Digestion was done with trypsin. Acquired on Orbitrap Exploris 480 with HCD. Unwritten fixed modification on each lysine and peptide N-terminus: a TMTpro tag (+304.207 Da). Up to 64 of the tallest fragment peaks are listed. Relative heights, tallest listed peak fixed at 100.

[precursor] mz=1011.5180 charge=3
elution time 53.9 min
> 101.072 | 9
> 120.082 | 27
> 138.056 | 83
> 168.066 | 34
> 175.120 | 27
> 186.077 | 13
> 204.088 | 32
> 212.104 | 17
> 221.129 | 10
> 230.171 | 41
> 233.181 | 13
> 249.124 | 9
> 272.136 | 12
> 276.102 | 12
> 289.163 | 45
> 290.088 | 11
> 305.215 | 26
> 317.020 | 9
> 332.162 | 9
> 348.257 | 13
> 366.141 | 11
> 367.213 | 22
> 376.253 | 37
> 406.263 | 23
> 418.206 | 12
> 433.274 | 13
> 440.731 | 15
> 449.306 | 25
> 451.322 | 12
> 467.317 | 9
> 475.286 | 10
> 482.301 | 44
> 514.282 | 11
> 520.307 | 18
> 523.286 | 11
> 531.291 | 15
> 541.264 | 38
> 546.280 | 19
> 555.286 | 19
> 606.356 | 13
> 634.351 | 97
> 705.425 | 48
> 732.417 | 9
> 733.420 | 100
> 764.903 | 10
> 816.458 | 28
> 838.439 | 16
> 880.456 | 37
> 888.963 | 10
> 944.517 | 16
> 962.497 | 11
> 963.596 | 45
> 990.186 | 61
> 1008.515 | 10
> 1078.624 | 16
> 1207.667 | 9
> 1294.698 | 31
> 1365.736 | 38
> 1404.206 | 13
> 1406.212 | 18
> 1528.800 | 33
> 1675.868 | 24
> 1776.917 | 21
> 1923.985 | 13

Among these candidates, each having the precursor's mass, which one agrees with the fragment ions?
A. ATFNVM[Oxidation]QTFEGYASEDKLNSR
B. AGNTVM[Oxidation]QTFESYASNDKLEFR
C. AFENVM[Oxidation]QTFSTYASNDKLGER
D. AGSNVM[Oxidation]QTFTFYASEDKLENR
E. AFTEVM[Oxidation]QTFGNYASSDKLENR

D, which is AGSNVM[Oxidation]QTFTFYASEDKLENR. Match counts for b and y ions: 2 for A, 3 for B, 2 for C, 25 for D and 8 for E.

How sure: 0.99
Labelled peaks:
immonium Q: 101.07
immonium F: 120.08
y1: 175.12
int. TF-CO: 221.13
int. TF: 249.12
y2-NH3: 272.14
int. M[Oxidation]Q: 276.10
y2: 289.16
cleaved tag: 305.22
a1: 348.26
b1: 376.25
y3: 418.21
b2: 433.27
y5^2: 482.30
b3: 520.31
y4: 531.29
a4: 606.36
b4: 634.35
a5: 705.43
b5: 733.42
y10^2: 764.90
b6-CH4SO: 816.46
y11^2: 838.44
b6: 880.46
y12^2: 888.96
b7-CH4SO: 944.52
y13^2: 962.50
y5: 963.60
parent-CH4SO^3: 990.19
b7: 1008.52
y6: 1078.62
y7: 1207.67
y8: 1294.70
y9: 1365.74
y10: 1528.80
y11: 1675.87
y12: 1776.92
y13: 1923.99